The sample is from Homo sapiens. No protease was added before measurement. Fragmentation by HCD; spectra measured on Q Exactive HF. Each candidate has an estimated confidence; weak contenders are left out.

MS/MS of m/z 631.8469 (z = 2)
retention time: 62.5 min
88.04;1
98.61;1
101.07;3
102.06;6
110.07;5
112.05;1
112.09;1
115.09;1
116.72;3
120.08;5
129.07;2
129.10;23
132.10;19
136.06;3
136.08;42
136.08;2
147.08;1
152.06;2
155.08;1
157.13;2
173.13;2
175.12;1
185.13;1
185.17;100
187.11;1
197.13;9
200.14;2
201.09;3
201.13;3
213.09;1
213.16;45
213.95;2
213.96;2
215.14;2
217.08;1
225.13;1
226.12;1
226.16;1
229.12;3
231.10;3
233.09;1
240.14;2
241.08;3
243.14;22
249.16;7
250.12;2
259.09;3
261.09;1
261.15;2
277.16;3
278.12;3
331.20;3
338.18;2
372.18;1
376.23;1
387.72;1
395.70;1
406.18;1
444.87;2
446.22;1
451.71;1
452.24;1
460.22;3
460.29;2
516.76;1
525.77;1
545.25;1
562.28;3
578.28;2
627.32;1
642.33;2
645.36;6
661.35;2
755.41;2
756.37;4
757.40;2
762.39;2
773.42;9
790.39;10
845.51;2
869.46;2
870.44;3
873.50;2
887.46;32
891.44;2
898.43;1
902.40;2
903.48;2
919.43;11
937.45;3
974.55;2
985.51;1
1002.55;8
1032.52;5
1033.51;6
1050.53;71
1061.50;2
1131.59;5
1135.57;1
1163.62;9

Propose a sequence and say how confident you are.
VLYNQRVEEI - 99%

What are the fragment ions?
imm. Q = 101.07; imm. E = 102.06; imm. R-NH3 = 112.09; y1 = 132.10; imm. Y = 136.08; a2 = 185.17; VE-CO internal = 201.13; b2 = 213.16; VE internal = 229.12; EE-CO internal = 231.10; EE-H2O internal = 241.08; y2-H2O = 243.14; LY-CO internal = 249.16; YN-CO internal = 250.12; EE internal = 259.09; y2 = 261.15; LY internal = 277.16; YN internal = 278.12; y3-H2O = 372.18; b3 = 376.23; b6^2 = 387.72; YNQ internal = 406.18; y8-H2O^2 = 516.76; y8^2 = 525.77; YNQR internal = 562.28; y5 = 645.36; y6-H2O = 755.41; b6-NH3 = 757.40; y6 = 773.42; a7 = 845.51; y7-H2O = 869.46; y7-NH3 = 870.44; b7 = 873.50; y7 = 887.46; a8 = 974.55; b8-NH3 = 985.51; b8 = 1002.55; y8-H2O = 1032.52; y8-NH3 = 1033.51; y8 = 1050.53; b9 = 1131.59; y9 = 1163.62